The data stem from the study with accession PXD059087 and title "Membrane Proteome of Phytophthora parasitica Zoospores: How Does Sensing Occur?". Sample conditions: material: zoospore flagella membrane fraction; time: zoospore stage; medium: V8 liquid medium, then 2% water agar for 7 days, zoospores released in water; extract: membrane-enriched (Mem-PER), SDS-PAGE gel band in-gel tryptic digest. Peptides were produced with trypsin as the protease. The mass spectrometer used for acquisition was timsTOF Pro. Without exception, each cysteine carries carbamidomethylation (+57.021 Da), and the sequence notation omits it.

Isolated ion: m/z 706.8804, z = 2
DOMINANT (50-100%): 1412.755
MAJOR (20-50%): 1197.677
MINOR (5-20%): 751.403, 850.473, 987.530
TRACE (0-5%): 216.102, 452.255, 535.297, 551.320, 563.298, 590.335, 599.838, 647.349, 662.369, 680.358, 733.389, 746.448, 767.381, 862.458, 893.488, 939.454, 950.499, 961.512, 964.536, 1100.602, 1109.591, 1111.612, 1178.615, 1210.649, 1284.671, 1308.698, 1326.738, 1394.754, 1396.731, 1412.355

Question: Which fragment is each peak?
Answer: y4 at 452.255, y5 at 551.320, y6 at 680.358, y7 at 751.403, y8 at 850.473, y9 at 987.530, y10 at 1100.602, y11 at 1197.677, b2 at 216.102, b5 at 563.298, b6 at 662.369, b7 at 733.389, b8 at 862.458, b9 at 961.512, y11-H2O^2 at 590.335, y12-NH3 at 1308.698, p at 1412.755

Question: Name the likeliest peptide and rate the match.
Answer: SQPLHVAEVFTGK
Match confidence: confident, 99%